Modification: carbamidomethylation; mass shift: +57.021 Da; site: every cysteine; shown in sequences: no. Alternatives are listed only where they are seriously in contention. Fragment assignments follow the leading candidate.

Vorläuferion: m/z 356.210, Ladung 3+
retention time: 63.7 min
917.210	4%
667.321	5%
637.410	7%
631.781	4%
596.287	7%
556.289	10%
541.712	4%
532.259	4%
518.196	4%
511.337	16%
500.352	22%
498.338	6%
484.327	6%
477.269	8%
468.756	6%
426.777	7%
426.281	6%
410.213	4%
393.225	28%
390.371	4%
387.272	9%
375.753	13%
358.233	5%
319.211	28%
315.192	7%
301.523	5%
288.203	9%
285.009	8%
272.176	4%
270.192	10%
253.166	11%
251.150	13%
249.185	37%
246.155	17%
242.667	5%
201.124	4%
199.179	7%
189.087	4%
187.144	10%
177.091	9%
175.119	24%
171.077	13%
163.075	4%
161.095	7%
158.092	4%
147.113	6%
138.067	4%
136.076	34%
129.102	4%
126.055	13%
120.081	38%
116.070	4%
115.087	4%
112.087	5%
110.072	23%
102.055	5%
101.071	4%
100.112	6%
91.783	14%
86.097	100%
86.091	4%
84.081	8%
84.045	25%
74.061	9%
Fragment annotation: 175.12 (y1), 246.16 (y2), 393.23 (y3), 556.29 (y4), 477.27 (y7^2), 270.19 (b2), 511.34 (b4), 158.09 (y1-NH3), 667.32 (y5-NH3), 468.76 (y7-NH3^2), 253.17 (b2-NH3), 84.05 (immonium Q-NH3), 86.10 (immonium L/I), 101.07 (immonium Q), 112.09 (immonium R-NH3), 120.08 (immonium F), 136.08 (immonium Y)
First choice: IRLQYFAR, 99%
Elemental formula: C50H79N15O11
Intensity explained: 47%
Protein's organism: Mus musculus
Observed mass: 1065.608 Da

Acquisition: Species sampled: Mus musculus. Sample details: material: retina; genotype: wild type; health: healthy; time: postnatal day 38; setting: dark rearing to postnatal day 28, then cyclic light rearing for 9 days; sex: female. The peptides come from proteins digested with trypsin. Acquisition details: instrument Q Exactive, fragmentation HCD.